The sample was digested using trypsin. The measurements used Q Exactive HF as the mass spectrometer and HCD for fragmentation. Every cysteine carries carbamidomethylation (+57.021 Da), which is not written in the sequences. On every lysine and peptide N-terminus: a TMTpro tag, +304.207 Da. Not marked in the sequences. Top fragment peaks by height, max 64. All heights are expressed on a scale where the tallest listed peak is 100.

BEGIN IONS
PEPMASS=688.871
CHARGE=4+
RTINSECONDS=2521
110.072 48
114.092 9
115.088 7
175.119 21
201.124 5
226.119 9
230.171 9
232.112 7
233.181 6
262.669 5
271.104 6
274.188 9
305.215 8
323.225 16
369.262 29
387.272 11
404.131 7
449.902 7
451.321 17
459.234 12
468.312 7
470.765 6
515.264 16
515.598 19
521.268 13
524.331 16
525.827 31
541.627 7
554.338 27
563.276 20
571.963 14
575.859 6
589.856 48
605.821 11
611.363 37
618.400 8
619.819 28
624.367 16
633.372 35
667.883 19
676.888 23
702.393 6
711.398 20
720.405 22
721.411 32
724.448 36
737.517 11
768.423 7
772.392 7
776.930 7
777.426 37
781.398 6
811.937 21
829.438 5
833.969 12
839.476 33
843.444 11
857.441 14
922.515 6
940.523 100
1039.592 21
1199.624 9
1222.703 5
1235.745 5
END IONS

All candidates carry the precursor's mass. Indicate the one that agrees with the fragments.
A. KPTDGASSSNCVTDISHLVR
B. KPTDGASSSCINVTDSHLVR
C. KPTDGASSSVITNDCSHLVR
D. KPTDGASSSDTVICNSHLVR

A.

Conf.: 99%
Ion assignments: 110.072 -> immonium H | 175.119 -> y(1) | 201.124 -> int. VT | 262.669 -> y(4)^2 | 274.188 -> y(2) | 305.215 -> intact tag | 369.262 -> b(1)^2 | 387.272 -> y(3) | 468.312 -> b(3)^2 | 470.765 -> y(8)^2 | 524.331 -> y(4) | 525.827 -> b(4)^2 | 554.338 -> b(5)^2 | 589.856 -> b(6)^2 | 611.363 -> y(5) | 624.367 -> b(7)-H2O^2 | 633.372 -> b(7)^2 | 667.883 -> b(8)-H2O^2 | 676.888 -> b(8)^2 | 711.398 -> b(9)-H2O^2 | 720.405 -> b(9)^2 | 724.448 -> y(6) | 737.517 -> b(1) | 768.423 -> b(10)-H2O^2 | 777.426 -> b(10)^2 | 839.476 -> y(7) | 857.441 -> b(11)^2 | 922.515 -> y(8)-H2O | 940.523 -> y(8) | 1039.592 -> y(9) | 1199.624 -> y(10)